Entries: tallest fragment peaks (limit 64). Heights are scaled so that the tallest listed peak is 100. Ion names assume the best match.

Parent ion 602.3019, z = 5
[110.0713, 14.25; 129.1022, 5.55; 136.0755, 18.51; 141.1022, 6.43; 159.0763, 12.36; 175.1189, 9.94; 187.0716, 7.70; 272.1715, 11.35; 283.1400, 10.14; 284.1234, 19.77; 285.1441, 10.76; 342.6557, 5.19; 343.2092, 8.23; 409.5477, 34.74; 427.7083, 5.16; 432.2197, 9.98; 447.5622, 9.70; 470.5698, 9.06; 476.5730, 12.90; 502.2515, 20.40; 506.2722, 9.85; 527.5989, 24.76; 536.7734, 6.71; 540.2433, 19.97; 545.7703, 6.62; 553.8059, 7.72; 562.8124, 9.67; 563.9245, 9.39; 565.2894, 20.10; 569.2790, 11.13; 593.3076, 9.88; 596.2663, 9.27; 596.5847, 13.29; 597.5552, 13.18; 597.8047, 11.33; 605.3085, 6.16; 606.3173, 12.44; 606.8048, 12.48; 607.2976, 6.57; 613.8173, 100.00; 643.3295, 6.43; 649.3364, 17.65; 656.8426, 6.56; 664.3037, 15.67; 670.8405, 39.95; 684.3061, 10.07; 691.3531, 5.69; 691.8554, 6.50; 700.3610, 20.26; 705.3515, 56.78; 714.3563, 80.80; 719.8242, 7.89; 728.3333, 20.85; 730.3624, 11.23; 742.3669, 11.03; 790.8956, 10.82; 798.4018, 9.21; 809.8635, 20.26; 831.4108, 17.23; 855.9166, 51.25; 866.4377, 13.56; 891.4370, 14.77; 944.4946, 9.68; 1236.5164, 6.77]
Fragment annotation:
175.12  y1 +R
272.17  y2 +P
343.21  y3 +A
506.27  y4 +Y
730.36  y6 +SH
831.41  y7 +T
944.49  y8 +L
565.29  y10(2+) +GQ
613.82  y11(2+) +P
409.55  y11(3+)
649.34  y12(2+) +A
742.37  y14(2+) +AD
790.90  y15(2+) +P
527.60  y15(3+)
643.33  b5
606.32  b10(2+)
670.84  b11(2+) +E
447.56  b11(3+)
714.36  b12(2+) +S
476.57  b12(3+)
798.40  b14(2+) +PA
855.92  b15(2+) +D
891.44  b16(2+) +A
605.31  y11-NH3(2+)
597.80  b10-NH3(2+)
705.35  b12-H2O(2+)
159.08  AD-CO internal
187.07  AD internal
283.14  PGQ internal
284.12  PAD internal
110.07  immonium H
136.08  immonium Y
Potential peptides:
* RKPSC[Propionamide]RPVSEESPADAPGQLTSHYAPR (more likely than not)
Precursor neutral mass: 3006.473 Da

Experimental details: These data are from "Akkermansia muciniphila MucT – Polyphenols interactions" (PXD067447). The material is from Akkermansia muciniphila ATCC BAA-835. Sample conditions: strain: MucT (ATCC BAA-835); material: cells; medium: basal medium; treatment: vehicle control; time: 12 h. The proteins had been digested by trypsin. Instrument: Orbitrap Exploris 480, HCD.